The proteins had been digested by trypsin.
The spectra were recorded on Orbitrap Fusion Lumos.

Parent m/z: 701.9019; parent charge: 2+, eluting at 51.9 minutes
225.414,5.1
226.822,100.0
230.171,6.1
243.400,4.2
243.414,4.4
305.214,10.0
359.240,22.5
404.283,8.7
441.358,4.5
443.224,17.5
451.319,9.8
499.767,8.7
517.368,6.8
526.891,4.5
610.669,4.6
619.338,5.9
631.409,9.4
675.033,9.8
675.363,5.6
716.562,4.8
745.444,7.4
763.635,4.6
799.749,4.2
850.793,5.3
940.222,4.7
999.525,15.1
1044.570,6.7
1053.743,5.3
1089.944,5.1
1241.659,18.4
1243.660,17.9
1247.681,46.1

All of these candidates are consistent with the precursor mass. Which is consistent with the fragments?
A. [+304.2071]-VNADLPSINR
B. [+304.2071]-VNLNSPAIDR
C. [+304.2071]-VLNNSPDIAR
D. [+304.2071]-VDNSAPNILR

Result: C, [+304.2071]-VLNNSPDIAR.

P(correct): 0.98
Interpreted peaks: 305.214 whole tag | 359.240 y3 | 404.283 b1 | 517.368 b2 | 631.409 b3 | 745.444 b4 | 999.525 y9 | 1044.570 b7